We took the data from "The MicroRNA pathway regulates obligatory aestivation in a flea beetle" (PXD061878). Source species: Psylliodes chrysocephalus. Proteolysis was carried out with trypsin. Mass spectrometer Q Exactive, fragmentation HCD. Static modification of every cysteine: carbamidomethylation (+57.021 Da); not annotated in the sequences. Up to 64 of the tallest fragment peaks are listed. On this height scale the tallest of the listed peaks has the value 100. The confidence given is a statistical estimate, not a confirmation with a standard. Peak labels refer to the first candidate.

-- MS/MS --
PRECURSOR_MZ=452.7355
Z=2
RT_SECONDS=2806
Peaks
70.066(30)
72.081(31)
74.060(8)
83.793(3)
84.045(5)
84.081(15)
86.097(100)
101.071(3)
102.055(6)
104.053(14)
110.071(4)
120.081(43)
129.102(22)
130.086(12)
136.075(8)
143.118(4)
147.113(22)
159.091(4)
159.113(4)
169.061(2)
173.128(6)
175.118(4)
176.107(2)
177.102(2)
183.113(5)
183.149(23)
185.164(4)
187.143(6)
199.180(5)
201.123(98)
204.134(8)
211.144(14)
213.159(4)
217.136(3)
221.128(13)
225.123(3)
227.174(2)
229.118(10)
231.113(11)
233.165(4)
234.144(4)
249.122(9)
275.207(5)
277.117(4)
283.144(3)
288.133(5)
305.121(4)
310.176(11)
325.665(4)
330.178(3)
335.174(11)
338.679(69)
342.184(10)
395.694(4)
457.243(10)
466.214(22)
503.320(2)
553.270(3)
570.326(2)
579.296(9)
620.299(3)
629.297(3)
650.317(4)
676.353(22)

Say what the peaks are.
86.097 imm. L/I, 201.123 a2, 338.679 y6²⁺, 70.066 imm. P, 183.149 internal LP-CO, 466.214 y4, 147.113 y1, 129.102 y1-H2O, 676.353 y6, 84.081 imm. K-NH3, 211.144 internal LP, 104.053 imm. M, 130.086 y1-NH3, 335.174 y3, 342.184 internal PIM, 229.118 b2, 579.296 y5, 204.134 y2

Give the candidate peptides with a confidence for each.
* DLPIMMGK (99%)

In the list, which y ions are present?
y1, y2, y3, y4, y5 and y6.

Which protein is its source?
Uncharacterized protein (PSYICH_LOCUS2679, A0A9P0CFR0), residues 126 to 133.